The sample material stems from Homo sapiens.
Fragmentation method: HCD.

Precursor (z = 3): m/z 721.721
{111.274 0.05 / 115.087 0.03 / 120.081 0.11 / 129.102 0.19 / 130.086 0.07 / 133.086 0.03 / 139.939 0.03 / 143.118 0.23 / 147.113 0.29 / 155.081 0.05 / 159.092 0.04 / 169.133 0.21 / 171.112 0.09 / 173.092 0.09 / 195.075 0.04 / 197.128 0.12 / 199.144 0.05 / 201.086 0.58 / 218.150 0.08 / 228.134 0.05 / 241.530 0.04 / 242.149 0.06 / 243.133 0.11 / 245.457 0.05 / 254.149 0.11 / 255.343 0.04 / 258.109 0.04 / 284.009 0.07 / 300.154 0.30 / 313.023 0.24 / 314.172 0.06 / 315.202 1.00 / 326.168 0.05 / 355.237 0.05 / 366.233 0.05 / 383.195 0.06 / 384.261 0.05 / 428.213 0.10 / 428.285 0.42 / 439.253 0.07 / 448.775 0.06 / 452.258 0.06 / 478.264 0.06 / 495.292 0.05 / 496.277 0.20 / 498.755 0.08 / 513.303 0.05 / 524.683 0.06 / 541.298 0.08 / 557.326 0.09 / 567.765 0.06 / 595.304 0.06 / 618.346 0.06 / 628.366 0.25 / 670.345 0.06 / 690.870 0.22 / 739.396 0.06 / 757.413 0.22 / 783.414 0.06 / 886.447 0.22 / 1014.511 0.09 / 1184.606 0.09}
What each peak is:
y1+ 147.113
y2+ 218.150
y3+ 315.202
y4+ 428.285
y5+ 557.326
y6+ 628.366
y7+ 757.413
y8+ 886.447
y9+ 1014.511
y11+ 1184.606
y13++ 690.870
b2+ 201.086
b3+ 300.154
b5+ 428.213
b6+ 541.298
b8+ 783.414
y1-H2O+ 129.102
y1-NH3+ 130.086
y7-H2O+ 739.396
y9-H2O++ 498.755
a2+ 173.092
a6+ 513.303
int VA-CO 143.118
int PV-CO 169.133
int VA 171.112
int PV 197.128
int VAG 228.134
int LQ 242.149
int LE 243.133
int PVG 254.149
int QE 258.109
int AEL 314.172
int EPV 326.168
int EPVG 383.195
int LEPV 439.253
int PVGLQ 495.292
Leading candidate: AEVAGILEPVGLQEEAELPAK (99%)
Chemical formula: C96H159N23O33
Monoisotopic mass: 2162.1471 Da
Bond coverage: 15 of 20
Protein match: Outer kinetochore KNL1 complex subunit ZWINT (ZWINT, O95229)
Position in protein: 17-37
Taxon: Homo sapiens
Residues whose order the peaks leave open: A1-E2, A4-G5, L7-E8, P9-V10, G11-L12